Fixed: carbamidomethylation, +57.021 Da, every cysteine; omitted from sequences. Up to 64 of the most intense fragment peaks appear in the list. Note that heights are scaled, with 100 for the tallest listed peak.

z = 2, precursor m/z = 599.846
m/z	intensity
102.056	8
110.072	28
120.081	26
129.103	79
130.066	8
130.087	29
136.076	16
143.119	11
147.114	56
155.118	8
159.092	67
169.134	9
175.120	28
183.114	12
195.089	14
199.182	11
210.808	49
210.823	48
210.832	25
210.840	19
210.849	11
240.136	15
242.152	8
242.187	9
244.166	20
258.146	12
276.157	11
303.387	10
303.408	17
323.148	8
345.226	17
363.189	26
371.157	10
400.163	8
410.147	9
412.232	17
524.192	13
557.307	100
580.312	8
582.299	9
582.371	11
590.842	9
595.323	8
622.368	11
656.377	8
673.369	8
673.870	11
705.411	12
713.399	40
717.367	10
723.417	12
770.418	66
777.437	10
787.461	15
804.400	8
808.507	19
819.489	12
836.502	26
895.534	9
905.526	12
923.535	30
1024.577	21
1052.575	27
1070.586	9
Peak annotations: y1-H2O at 129.103; y1 at 147.114; b8 at 923.535; y1-NH3 at 130.087; b9 at 1052.575; b7 at 836.502; y3 at 363.189; a9 at 1024.577; a7 at 808.507; b3 at 412.232; y7 at 787.461; b6 at 723.417; y2-H2O at 258.146; b6-H2O at 705.411; b8-H2O at 905.526; b5 at 622.368; y2 at 276.157; a8 at 895.534; p-H2O 2+ at 590.842; imm(E) at 102.056
Hits:
#1 [+27.9949]-LNRPLTLSEK: medium, 75%

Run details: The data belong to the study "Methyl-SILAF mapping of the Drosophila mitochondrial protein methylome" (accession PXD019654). Derived from Drosophila melanogaster. enzyme=trypsin. The fragmentation method was HCD.